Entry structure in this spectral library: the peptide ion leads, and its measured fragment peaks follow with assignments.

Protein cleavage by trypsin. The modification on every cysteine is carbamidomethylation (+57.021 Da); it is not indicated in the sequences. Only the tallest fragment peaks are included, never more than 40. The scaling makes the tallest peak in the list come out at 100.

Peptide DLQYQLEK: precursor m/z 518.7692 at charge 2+
#1 add_peak(72.081, 2)
#2 add_peak(74.060, 3)
#3 add_peak(84.044, 18) "imm(E-H2O)"
#4 add_peak(84.081, 13) "imm(K-NH3)"
#5 add_peak(86.096, 42) "imm(L/I)"
#6 add_peak(88.039, 11) "a1"
#7 add_peak(101.071, 31) "imm(Q)"
#8 add_peak(129.102, 10) "y1-H2O"
#9 add_peak(130.087, 9) "y1-NH3"
#10 add_peak(131.129, 2)
#11 add_peak(136.076, 5) "imm(Y)"
#12 add_peak(141.102, 4)
#13 add_peak(147.113, 14) "y1"
#14 add_peak(156.102, 2)
#15 add_peak(167.055, 2)
#16 add_peak(181.097, 2)
#17 add_peak(183.113, 8)
#18 add_peak(197.128, 2)
#19 add_peak(201.123, 100) "a2"
#20 add_peak(229.118, 14) "b2"
#21 add_peak(242.149, 2) "int. LQ"
#22 add_peak(243.134, 2) "int. LE"
#23 add_peak(247.108, 2)
#24 add_peak(258.145, 7) "y2-H2O"
#25 add_peak(275.102, 5)
#26 add_peak(276.156, 7) "y2"
#27 add_peak(292.128, 10) "int. QY"
#28 add_peak(299.062, 15)
#29 add_peak(344.976, 2)
#30 add_peak(357.176, 5) "b3"
#31 add_peak(389.242, 12) "y3"
#32 add_peak(403.160, 11)
#33 add_peak(405.213, 2) "int. LQY"
#34 add_peak(415.037, 2)
#35 add_peak(420.187, 3) "int. QYQ"
#36 add_peak(500.273, 3) "y4-NH3"
#37 add_peak(680.361, 18) "y5"
#38 add_peak(790.404, 5) "y6-H2O"
#39 add_peak(791.392, 13) "y6-NH3"
#40 add_peak(808.415, 7) "y6"
ID confidence: 98%

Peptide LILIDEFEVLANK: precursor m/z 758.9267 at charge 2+
#1 add_peak(86.101, 41)
#2 add_peak(86.108, 18)
#3 add_peak(199.180, 80) "a2"
#4 add_peak(227.175, 100) "b2"
#5 add_peak(261.154, 15) "y2"
#6 add_peak(277.106, 14)
#7 add_peak(277.126, 10)
#8 add_peak(332.191, 19) "y3"
#9 add_peak(340.267, 16)
#10 add_peak(342.198, 15)
#11 add_peak(392.146, 14) "int. DEF"
#12 add_peak(395.176, 11)
#13 add_peak(443.242, 13)
#14 add_peak(445.274, 26) "y4"
#15 add_peak(459.227, 13)
#16 add_peak(489.260, 15)
#17 add_peak(521.181, 32)
#18 add_peak(544.338, 19) "y5"
#19 add_peak(620.255, 29)
#20 add_peak(673.401, 12) "y6"
#21 add_peak(688.325, 17)
#22 add_peak(733.323, 15)
#23 add_peak(733.360, 17)
#24 add_peak(804.356, 12)
#25 add_peak(820.454, 17) "y7"
#26 add_peak(833.392, 13)
#27 add_peak(833.422, 15)
#28 add_peak(946.489, 12)
#29 add_peak(949.521, 14)
#30 add_peak(959.506, 12)
#31 add_peak(982.472, 17)
#32 add_peak(1064.470, 20)
#33 add_peak(1064.493, 43)
#34 add_peak(1064.527, 35) "y9"
#35 add_peak(1065.514, 21)
#36 add_peak(1177.570, 19)
#37 add_peak(1177.613, 22) "y10"
#38 add_peak(1178.594, 23)
#39 add_peak(1290.691, 40) "y11"
#40 add_peak(1291.676, 12)
ID confidence: 99%

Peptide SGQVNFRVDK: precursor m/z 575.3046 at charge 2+
#1 add_peak(84.044, 25) "imm(Q-NH3)"
#2 add_peak(84.081, 20) "imm(K-NH3)"
#3 add_peak(86.097, 3)
#4 add_peak(92.431, 7)
#5 add_peak(101.071, 100) "imm(Q)"
#6 add_peak(117.066, 12) "a2"
#7 add_peak(120.082, 2) "imm(F)"
#8 add_peak(125.538, 2)
#9 add_peak(129.066, 3)
#10 add_peak(129.102, 15) "y1-H2O"
#11 add_peak(130.086, 14) "y1-NH3"
#12 add_peak(143.955, 2)
#13 add_peak(145.061, 31) "b2"
#14 add_peak(147.113, 19) "y1"
#15 add_peak(159.658, 2)
#16 add_peak(162.087, 23)
#17 add_peak(169.060, 3)
#18 add_peak(183.113, 8)
#19 add_peak(186.087, 11) "int. GQ"
#20 add_peak(200.139, 8)
#21 add_peak(245.125, 5) "a3"
#22 add_peak(260.080, 2)
#23 add_peak(262.139, 12) "y2"
#24 add_peak(273.119, 47) "b3"
#25 add_peak(362.993, 2)
#26 add_peak(372.186, 3) "b4"
#27 add_peak(397.805, 3)
#28 add_peak(517.310, 4) "y4"
#29 add_peak(536.285, 2)
#30 add_peak(632.311, 4)
#31 add_peak(650.326, 10)
#32 add_peak(664.376, 18) "y5"
#33 add_peak(731.378, 3)
#34 add_peak(749.392, 10)
#35 add_peak(761.383, 7)
#36 add_peak(778.419, 47) "y6"
#37 add_peak(859.474, 3) "y7-H2O"
#38 add_peak(860.454, 8) "y7-NH3"
#39 add_peak(877.490, 36) "y7"
#40 add_peak(1003.494, 9) "b9"
ID confidence: 99%

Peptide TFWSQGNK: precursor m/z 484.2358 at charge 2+
#1 add_peak(70.065, 8)
#2 add_peak(72.081, 15)
#3 add_peak(74.060, 4) "a1"
#4 add_peak(84.045, 4) "imm(Q-NH3)"
#5 add_peak(84.081, 11) "imm(K-NH3)"
#6 add_peak(86.096, 100)
#7 add_peak(101.071, 8) "imm(Q)"
#8 add_peak(110.071, 3)
#9 add_peak(120.081, 14) "imm(F)"
#10 add_peak(129.102, 14) "y1-H2O"
#11 add_peak(130.086, 6) "y1-NH3"
#12 add_peak(136.076, 8)
#13 add_peak(147.113, 12) "y1"
#14 add_peak(148.075, 5)
#15 add_peak(159.092, 13) "imm(W)"
#16 add_peak(176.107, 2)
#17 add_peak(177.102, 4)
#18 add_peak(185.165, 3)
#19 add_peak(193.097, 23)
#20 add_peak(199.181, 43)
#21 add_peak(213.088, 3)
#22 add_peak(215.103, 2)
#23 add_peak(221.128, 42) "a2"
#24 add_peak(226.155, 4)
#25 add_peak(227.175, 17)
#26 add_peak(244.166, 39)
#27 add_peak(249.123, 3) "b2"
#28 add_peak(264.135, 2)
#29 add_peak(284.123, 4)
#30 add_peak(286.140, 3)
#31 add_peak(318.176, 4) "y3"
#32 add_peak(322.188, 6)
#33 add_peak(429.211, 3) "y4-NH3"
#34 add_peak(456.246, 4)
#35 add_peak(498.225, 3)
#36 add_peak(527.283, 7)
#37 add_peak(533.268, 11) "y5"
#38 add_peak(642.304, 6)
#39 add_peak(719.349, 11) "y6"
#40 add_peak(741.378, 9)
ID confidence: 99%

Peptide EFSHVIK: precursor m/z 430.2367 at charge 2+
#1 add_peak(84.086, 4)
#2 add_peak(120.081, 4) "imm(F)"
#3 add_peak(129.102, 7) "y1-H2O"
#4 add_peak(130.087, 6) "y1-NH3"
#5 add_peak(147.112, 10) "y1"
#6 add_peak(175.118, 5)
#7 add_peak(197.126, 5)
#8 add_peak(215.136, 3)
#9 add_peak(225.096, 7)
#10 add_peak(231.112, 12)
#11 add_peak(249.123, 13) "a2"
#12 add_peak(259.105, 3) "b2-H2O"
#13 add_peak(260.196, 9) "y2"
#14 add_peak(267.116, 13)
#15 add_peak(306.159, 15)
#16 add_peak(312.137, 3)
#17 add_peak(324.165, 12) "int. SHV"
#18 add_peak(359.266, 7) "y3"
#19 add_peak(437.246, 3)
#20 add_peak(455.204, 11)
#21 add_peak(465.189, 4)
#22 add_peak(483.184, 14)
#23 add_peak(483.203, 24) "b4-H2O"
#24 add_peak(496.322, 7) "y4"
#25 add_peak(501.211, 3) "b4"
#26 add_peak(536.254, 5)
#27 add_peak(554.272, 12)
#28 add_peak(582.267, 31) "b5-H2O"
#29 add_peak(583.332, 5)
#30 add_peak(583.353, 3)
#31 add_peak(583.358, 22) "y5"
#32 add_peak(600.280, 5) "b5"
#33 add_peak(617.291, 26)
#34 add_peak(695.351, 10) "b6-H2O"
#35 add_peak(695.375, 3)
#36 add_peak(713.354, 3) "b6"
#37 add_peak(823.455, 4)
#38 add_peak(841.408, 12)
#39 add_peak(841.459, 100)
#40 add_peak(859.466, 32) "p"
ID confidence: 99%